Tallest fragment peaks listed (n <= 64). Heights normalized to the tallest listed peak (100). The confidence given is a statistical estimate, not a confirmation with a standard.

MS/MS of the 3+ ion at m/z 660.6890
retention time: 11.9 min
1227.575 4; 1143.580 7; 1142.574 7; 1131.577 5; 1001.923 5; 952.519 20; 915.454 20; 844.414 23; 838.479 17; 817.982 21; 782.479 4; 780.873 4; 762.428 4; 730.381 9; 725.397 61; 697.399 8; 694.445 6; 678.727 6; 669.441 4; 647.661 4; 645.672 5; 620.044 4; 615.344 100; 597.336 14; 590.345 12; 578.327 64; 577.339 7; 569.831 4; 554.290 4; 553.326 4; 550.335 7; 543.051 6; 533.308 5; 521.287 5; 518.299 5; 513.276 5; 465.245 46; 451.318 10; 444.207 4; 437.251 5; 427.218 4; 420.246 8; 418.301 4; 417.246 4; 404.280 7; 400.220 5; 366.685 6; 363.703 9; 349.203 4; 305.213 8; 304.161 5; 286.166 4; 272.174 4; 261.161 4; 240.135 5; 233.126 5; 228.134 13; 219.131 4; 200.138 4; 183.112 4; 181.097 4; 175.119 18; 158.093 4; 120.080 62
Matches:
* [TMTpro]-C[Carbamidomethyl]LFLNLANDPTIER (99%)
Modifications: a TMTpro tag on the N-terminus and carbamidomethylation on C1
Calculated mass: 1979.0471 Da
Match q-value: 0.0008
Specificity: one end was not made by the enzyme
Assigned peaks: 120.080 is immonium F, 158.093 is y1-NH3, 175.119 is y1, 200.138 is LN-CO internal, 228.134 is LN internal, 261.161 is LF internal, 304.161 is y2, 305.213 is whole tag, 400.220 is y3-NH3, 417.246 is y3, 427.218 is DPTI internal, 437.251 is a1, 465.245 is b1, 518.299 is y4, 550.335 is a2, 578.327 is b2, 597.336 is y5-H2O, 615.344 is y5, 697.399 is a3, 725.397 is b3, 838.479 is b4, 844.414 is y7, 915.454 is y8, 952.519 is b5, 1142.574 is y10, 1143.580 is y10 iso1

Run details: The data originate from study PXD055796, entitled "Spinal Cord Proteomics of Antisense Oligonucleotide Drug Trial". The specimen is from Homo sapiens. Conditions of this sample: run type: fraction series; material: spinal cord tissue; extract: high-pH reversed-phase peptide fraction; fraction: 06. The peptides result from digestion with trypsin. Note that the data were acquired on Orbitrap Astral with HCD fragmentation.